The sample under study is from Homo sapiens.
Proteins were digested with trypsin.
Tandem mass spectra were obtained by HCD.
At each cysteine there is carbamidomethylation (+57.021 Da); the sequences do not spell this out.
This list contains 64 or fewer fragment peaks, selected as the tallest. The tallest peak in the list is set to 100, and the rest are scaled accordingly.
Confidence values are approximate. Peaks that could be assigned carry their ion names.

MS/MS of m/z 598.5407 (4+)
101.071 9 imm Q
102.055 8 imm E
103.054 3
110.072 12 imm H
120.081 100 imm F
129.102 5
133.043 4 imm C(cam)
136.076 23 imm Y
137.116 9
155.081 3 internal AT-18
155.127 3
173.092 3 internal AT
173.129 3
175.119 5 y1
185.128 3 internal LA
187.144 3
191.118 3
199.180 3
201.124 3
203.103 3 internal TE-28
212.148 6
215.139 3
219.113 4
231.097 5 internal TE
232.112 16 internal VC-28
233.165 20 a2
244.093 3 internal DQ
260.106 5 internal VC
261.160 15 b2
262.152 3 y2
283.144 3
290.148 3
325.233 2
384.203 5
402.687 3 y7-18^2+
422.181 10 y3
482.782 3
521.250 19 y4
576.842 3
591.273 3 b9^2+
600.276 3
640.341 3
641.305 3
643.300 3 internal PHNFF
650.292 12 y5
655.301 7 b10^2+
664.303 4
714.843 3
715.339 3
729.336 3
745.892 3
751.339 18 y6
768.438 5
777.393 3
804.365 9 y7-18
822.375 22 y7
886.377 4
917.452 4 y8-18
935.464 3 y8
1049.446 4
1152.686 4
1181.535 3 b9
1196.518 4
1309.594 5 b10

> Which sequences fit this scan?
IFYPHNFFDQFLATEVCSR, probability 99%

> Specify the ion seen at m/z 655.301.
The signal at m/z 655.301 corresponds to b10^2+, namely the first 10 residues (IFYPHNFFDQ), charge 2+.

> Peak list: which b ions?
b2, b9 and b10.

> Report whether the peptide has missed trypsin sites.
No missed sites.

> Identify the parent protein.
Gastric triacylglycerol lipase (LIPF, P07098), residues 230 to 248.